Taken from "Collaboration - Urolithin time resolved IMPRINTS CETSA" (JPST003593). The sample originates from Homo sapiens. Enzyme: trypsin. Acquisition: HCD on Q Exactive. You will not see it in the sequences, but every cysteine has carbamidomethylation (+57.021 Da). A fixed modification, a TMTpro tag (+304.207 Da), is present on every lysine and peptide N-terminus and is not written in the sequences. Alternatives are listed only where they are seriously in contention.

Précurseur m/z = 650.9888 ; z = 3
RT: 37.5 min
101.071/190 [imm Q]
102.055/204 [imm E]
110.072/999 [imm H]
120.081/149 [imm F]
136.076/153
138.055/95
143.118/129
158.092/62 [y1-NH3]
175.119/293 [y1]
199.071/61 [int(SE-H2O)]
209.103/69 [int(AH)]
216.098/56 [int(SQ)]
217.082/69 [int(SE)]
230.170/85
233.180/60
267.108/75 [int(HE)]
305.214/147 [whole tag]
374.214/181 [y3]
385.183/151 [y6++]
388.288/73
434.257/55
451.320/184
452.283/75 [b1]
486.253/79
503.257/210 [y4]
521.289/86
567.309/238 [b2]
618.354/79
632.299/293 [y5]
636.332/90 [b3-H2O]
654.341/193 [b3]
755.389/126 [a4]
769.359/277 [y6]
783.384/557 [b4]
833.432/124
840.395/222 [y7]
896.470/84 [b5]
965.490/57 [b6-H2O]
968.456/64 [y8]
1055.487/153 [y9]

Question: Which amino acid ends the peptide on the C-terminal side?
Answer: Arginine, i.e. R.

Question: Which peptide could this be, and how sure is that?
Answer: FDSELSQAHEEAQR
Certainty: firm, 99%